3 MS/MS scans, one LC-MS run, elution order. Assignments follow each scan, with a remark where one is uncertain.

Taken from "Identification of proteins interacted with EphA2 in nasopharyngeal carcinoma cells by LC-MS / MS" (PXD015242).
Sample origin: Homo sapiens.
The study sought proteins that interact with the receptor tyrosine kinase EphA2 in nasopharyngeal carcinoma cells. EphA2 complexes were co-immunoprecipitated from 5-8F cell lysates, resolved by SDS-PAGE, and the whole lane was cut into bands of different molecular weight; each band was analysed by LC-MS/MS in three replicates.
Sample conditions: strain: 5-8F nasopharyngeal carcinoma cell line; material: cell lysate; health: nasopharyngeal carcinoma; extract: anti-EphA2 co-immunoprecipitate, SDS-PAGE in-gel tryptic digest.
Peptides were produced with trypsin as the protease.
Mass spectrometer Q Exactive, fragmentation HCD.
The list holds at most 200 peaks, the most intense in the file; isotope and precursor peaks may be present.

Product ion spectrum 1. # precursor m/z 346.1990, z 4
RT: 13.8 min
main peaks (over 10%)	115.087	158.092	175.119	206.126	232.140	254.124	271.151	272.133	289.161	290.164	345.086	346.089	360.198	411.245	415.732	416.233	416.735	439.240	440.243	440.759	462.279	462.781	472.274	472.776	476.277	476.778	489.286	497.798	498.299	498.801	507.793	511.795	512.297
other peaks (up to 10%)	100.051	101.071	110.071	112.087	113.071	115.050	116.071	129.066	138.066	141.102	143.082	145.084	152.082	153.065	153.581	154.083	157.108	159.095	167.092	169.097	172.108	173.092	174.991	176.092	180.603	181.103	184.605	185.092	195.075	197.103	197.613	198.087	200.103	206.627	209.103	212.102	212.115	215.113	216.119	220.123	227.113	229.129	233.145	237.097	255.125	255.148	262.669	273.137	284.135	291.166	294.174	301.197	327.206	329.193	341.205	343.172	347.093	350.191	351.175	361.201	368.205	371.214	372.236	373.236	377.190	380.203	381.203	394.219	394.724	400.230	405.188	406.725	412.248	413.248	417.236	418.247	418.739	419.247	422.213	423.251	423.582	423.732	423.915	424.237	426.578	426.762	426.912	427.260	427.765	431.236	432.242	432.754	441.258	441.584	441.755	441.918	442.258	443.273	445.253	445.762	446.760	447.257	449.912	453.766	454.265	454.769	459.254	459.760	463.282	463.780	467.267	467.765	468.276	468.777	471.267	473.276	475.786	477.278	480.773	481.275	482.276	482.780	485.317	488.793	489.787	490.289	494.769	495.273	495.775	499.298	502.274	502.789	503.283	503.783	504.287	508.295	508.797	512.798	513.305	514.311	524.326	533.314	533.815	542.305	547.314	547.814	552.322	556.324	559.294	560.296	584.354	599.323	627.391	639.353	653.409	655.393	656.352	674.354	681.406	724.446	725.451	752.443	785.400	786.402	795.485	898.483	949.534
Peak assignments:
- y1 +R, 175.119
- y2 +G, 232.140
- y3 +G, 289.161
- y3²⁺, 145.084
- b2 +NR, 271.151
- b3 +P, 368.205
- b3²⁺, 184.605
- b4 +A, 439.240
- b4²⁺, 220.123
- b5 +I, 552.322
- y1-H2O, 157.108
- y1-NH3, 158.092
- y2-NH3, 215.113
- y3-NH3, 272.133
- b2-NH3, 254.124
- b3-H2O, 350.191
- b3-NH3, 351.175
- b3-NH3²⁺, 176.092
- b4-NH3, 422.213
- b10-H2O²⁺, 480.773
- a4, 411.245
- a5, 524.326
- internal GAA, 200.103
- imm. R-NH3, 112.087
- y1-NH3 M+1, 159.095
- y2-NH3 M+1, 216.119
- y2 M+1, 233.145
- b2-NH3 M+1, 255.125
- y3-NH3 M+1, 273.137
- y3 M+1, 290.164
- y3 M+2, 291.166
- a4 M+1, 412.248
- a4 M+2, 413.248
- b4 M+1, 440.243
- b10-H2O²⁺ M+1, 481.275
Best hit: NRPAIARGAAGGGGR picked at isotope +1 (confidence 90%)
Calculated mass: 1379.7494 Da
Cleavages seen: 7 of 14
Precursor neutral mass: 1380.767 Da (M+1 peak)

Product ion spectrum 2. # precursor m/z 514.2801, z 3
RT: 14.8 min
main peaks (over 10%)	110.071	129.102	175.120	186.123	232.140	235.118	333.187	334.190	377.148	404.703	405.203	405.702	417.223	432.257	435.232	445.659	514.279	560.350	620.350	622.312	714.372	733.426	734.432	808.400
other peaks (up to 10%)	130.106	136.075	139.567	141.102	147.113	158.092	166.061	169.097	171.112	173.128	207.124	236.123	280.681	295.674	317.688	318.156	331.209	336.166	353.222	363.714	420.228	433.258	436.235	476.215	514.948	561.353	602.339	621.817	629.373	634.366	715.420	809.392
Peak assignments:
- y1 +R, 175.120
- y2 +G, 232.140
- y3 +T, 333.187
- y4 +V, 432.257
- y5 +K, 560.350
- y5²⁺, 280.681
- y7 +PC[Trioxidation], 808.400
- y7²⁺, 404.703
- y11²⁺, 621.817
- y13²⁺ +GK, 714.372
- b2 +IG, 171.112
- b6, 634.366
- b6²⁺, 317.688
- b7 +V, 733.426
- y1-NH3, 158.092
- b3-H2O²⁺, 141.102
- b7-H2O, 715.420
- parent³⁺, 514.279
- internal GK, 186.123
- internal PH-CO, 207.124
- internal PH, 235.118
- internal PHT-H2O, 318.156
- internal PHT, 336.166
- internal PC[Trioxidation]K, 377.148
- internal PHTV, 435.232
- internal VPC[Trioxidation]K, 476.215
- imm. H, 110.071
- internal PH M+1, 236.123
- y3 M+1, 334.190
- y7²⁺ M+1, 405.203
- y7²⁺ M+2, 405.702
- y4 M+1, 433.258
- internal PHTV M+1, 436.235
- y5 M+1, 561.353
- b7 M+1, 734.432
Best hit: IGKPHTVPC[Trioxidation]KVTGR (confidence 90%)
Calculated mass: 1539.8191 Da
Error: -0.4 ppm
Cleavages seen: 10 of 13
Precursor neutral mass: 1539.818 Da

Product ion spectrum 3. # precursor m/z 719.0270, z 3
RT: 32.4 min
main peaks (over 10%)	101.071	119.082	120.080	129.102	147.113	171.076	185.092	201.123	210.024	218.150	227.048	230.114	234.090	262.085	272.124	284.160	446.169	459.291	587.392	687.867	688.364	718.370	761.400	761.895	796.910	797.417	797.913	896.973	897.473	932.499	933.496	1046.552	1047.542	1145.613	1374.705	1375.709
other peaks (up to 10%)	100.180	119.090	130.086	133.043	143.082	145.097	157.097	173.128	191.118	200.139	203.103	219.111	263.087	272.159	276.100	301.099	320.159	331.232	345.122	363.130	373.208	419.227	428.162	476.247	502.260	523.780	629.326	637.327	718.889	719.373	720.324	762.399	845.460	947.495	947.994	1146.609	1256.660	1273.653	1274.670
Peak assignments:
- y1 +K, 147.113
- y2 +A, 218.150
- y3 +L, 331.232
- y5 +GA, 459.291
- y6 +K, 587.392
- y8 +E[Methyl]D, 845.460
- y9 +S, 932.499
- y10 +N, 1046.552
- y10²⁺, 523.780
- y11 +V, 1145.613
- y12 +Q, 1273.653
- y12²⁺, 637.327
- y13 +T, 1374.705
- y13²⁺, 687.867
- y14²⁺ +F, 761.400
- y15²⁺ +A, 796.910
- y17²⁺ +TV, 896.973
- y18²⁺ +T, 947.495
- b2 +TC[Carbamidomethyl], 262.085
- b3 +T, 363.130
- y1-H2O, 129.102
- y1-NH3, 130.086
- y2-H2O, 200.139
- y2-NH3, 201.123
- y12-NH3, 1256.660
- b3-H2O, 345.122
- b4-H2O, 446.169
- a2, 234.090
- internal TT-H2O, 185.092
- internal AF-CO, 191.118
- internal TT, 203.103
- internal AF, 219.111
- internal TQ, 230.114
- internal TVA, 272.159
- internal AFT, 320.159
- internal TTVA, 373.208
- internal TVAF, 419.227
- internal FTQV, 476.247
- imm. Q, 101.071
- imm. F, 120.080
- imm. C(cam), 133.043
- b2 M+1, 263.087
- y13²⁺ M+1, 688.364
- y14²⁺ M+1, 761.895
- y14²⁺ M+2, 762.399
- y15²⁺ M+1, 797.417
- y15²⁺ M+2, 797.913
- y17²⁺ M+1, 897.473
- y9 M+1, 933.496
- y18²⁺ M+1, 947.994
- y11 M+1, 1146.609
- y13 M+1, 1375.709
Best hit: TC[Carbamidomethyl]TTVAFTQVNSE[Methyl]DKGALAK (confidence 65%); alternatively TC[Carbamidomethyl]TTVAFTQVNSED[Methyl]KGALAK (confidence 25%)
Precursor neutral mass: 2154.059 Da